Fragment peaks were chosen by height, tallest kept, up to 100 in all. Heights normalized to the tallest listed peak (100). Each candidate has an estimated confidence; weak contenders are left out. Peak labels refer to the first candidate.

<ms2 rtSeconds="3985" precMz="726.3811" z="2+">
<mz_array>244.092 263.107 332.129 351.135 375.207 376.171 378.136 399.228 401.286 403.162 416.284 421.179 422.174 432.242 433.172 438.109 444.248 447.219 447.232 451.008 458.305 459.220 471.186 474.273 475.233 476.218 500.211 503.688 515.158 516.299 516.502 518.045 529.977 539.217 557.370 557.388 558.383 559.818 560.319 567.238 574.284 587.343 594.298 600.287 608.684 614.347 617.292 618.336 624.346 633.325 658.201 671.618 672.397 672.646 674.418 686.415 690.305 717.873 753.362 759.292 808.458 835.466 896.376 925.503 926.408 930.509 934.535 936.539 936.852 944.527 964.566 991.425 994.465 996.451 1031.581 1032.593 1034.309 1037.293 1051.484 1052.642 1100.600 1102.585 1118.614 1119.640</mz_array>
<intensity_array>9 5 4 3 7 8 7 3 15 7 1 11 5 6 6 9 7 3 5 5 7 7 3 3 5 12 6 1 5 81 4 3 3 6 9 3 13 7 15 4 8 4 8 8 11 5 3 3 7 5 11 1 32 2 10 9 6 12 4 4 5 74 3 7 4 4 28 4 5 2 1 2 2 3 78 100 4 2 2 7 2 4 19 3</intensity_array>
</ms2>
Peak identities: 401.29 -> y3 +LLR, 458.31 -> y4 +G, 557.37 -> y5 +V, 672.40 -> y6 +D, 835.47 -> y7 +Y, 934.54 -> y8 +V, 1031.58 -> y9 +P, 516.30 -> y9^2+, 1118.61 -> y10 +S, 559.82 -> y10^2+, 421.18 -> b4, 617.29 -> b6 +PV, 994.47 -> b9 +YDV, 1051.48 -> b10 +G, 1100.60 -> y10-H2O, 624.35 -> y11-H2O^2+, 403.16 -> b4-H2O, 500.21 -> b5-H2O, 717.87 -> parent-NH3^2+, 574.28 -> internal PVYDV, 1032.59 -> y9 iso1
Plausible peptides:
1. ADFSPVYDVGLLR: very strong, 99%
PTMs: none
Monoisotopic mass: 1450.7456 Da
Precursor mass error: +1.4 ppm
Intensity explained: 61%
Bond coverage: 8 of 12
Measured neutral mass: 1450.748 Da
Order taken from the database: A1-F3, L11-R13

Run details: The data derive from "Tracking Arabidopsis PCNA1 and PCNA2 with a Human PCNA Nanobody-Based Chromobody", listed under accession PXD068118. The sample was taken from Arabidopsis thaliana. Sample conditions: material: flower buds; genotype: pPCNA1-PCNA1-TagRFP expressing; treatment: pull-down with RFP-Trap; extract: formaldehyde cross-linked RFP-Trap immunoprecipitate. Protease for the digest: trypsin. Data acquired on timsTOF Pro 2.